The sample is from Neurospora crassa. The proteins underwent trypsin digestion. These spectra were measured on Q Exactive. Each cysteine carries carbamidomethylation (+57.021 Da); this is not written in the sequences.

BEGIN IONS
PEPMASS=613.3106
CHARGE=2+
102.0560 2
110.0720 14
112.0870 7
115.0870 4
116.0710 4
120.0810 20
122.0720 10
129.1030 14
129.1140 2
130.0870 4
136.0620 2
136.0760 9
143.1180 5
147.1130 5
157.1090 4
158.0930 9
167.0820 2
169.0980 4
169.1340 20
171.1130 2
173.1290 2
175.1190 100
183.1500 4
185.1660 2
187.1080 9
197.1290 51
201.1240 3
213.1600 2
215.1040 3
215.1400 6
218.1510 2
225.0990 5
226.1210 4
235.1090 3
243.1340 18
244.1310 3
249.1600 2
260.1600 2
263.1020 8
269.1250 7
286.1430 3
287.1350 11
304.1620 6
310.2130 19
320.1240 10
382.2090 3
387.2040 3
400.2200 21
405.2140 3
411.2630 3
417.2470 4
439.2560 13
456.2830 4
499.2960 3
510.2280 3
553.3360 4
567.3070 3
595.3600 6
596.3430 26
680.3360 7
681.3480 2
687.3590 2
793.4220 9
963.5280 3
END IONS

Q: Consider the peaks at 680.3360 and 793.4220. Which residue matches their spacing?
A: A residue mass of 113.0841, that of leucine or isoleucine (L/I), matches the observed gap of 113.0860.

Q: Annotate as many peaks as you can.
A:
175.1190 → y1
510.2280 → y4
680.3360 → y6
793.4220 → y7
963.5280 → y9
263.1020 → b2
320.1240 → b3
157.1090 → y1-H2O
158.0930 → y1-NH3
235.1090 → a2
112.0870 → imm. R-NH3
120.0810 → imm. F
129.1140 → imm. R
136.0760 → imm. Y

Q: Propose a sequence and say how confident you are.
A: FDGILGLGYDR [good, 90%]

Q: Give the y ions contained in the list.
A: y1, y4, y6, y7 and y9.

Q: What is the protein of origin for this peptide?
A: Vacuolar protease A (pep-4, Q01294), residues 188 to 198.